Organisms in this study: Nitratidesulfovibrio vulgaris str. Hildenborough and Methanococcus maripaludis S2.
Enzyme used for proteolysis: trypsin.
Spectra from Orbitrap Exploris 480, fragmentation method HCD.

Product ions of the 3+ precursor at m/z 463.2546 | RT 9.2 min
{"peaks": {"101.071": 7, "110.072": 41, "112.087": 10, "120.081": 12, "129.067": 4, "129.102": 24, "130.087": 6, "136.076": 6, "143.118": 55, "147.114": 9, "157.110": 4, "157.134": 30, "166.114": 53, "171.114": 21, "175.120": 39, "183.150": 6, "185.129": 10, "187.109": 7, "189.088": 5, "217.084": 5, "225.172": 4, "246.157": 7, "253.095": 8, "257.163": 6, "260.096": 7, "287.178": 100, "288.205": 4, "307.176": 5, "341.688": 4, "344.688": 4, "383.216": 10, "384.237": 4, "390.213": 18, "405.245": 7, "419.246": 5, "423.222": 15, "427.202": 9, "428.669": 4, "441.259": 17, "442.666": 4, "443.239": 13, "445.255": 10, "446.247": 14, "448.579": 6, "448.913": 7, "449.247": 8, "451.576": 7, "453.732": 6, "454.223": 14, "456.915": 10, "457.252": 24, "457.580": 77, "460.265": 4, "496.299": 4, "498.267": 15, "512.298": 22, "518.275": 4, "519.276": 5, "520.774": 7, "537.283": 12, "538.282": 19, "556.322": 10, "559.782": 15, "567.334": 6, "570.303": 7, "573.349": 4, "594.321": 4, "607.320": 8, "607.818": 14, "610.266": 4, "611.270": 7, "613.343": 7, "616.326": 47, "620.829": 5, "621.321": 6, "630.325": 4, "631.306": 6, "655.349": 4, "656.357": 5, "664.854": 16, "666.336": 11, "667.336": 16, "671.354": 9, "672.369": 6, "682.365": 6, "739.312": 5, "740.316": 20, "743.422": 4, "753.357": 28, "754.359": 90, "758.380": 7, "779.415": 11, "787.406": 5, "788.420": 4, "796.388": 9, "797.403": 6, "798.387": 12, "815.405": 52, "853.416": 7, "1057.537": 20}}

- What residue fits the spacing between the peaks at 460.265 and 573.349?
  The gap comes to 113.084. The residue that fits is leucine or isoleucine (L/I), residue mass 113.084.

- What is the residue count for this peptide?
  Residues: 12.

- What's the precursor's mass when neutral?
  1386.742 Da, the result of (m/z minus 1.00728) times 3.

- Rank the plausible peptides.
  RINGATSDLERR
How sure: secure
Competing matches: n/a

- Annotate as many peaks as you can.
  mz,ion
101.071,internal GA-CO
112.087,imm. R-NH3
129.067,internal GA
157.110,y1-H2O
166.114,y2^2
175.120,y1
189.088,internal TS
287.178,y4^2
307.176,b6^2
341.688,b7-H2O^2
384.237,b3
441.259,b4
443.239,y3-NH3
457.252,precursor-H2O^3
457.580,precursor-NH3^3
460.265,y3
512.298,b5
556.322,y4-NH3
559.782,y10^2
573.349,y4
607.320,b11^2
607.818,y11-NH3^2
613.343,b6
616.326,y11^2
671.354,y5-NH3
682.365,b7-H2O
758.380,y6-NH3
787.406,a8
815.405,b8
1057.537,b10

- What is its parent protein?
  Methyl-accepting chemotaxis protein, putative (DVU_3035, Q726S1, Nitratidesulfovibrio vulgaris), residues 279 to 290.